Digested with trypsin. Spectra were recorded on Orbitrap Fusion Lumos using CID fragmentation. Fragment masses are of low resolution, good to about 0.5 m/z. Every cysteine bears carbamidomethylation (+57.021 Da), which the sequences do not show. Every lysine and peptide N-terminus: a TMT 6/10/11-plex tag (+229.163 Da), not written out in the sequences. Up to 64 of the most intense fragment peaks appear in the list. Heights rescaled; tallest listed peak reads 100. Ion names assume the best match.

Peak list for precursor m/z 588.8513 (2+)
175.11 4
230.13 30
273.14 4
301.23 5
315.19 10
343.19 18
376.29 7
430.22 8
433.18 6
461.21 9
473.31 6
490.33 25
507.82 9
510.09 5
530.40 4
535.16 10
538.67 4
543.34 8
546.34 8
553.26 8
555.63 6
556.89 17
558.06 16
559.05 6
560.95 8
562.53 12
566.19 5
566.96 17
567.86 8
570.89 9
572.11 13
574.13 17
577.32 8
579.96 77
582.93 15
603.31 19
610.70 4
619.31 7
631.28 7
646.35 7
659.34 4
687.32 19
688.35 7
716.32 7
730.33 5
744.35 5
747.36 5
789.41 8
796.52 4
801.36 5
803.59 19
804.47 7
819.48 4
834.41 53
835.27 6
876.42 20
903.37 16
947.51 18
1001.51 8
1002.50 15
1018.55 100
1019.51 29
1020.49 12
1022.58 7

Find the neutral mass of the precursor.
It is 1175.688 Da, since (m/z − 1.00728) × 2 gives that value.

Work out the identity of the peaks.
579.96  prec-H2O 2+
834.41  y6
490.33  y3
687.32  b4
343.19  b1
315.19  a1
430.22  b2
688.35  b4 isotope
716.32  a5
376.29  y1
619.31  y4
473.31  y3-NH3
433.18  y2
835.27  y6 isotope
744.35  b5
747.36  y5
730.33  y5-NH3
801.36  b6
530.40  a3
659.34  a4

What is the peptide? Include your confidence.
ISQEGGK (very high)

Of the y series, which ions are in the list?
y1, y2, y3, y4, y5 and y6.

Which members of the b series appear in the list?
b1, b2, b4, b5 and b6.

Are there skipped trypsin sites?
Count: 0.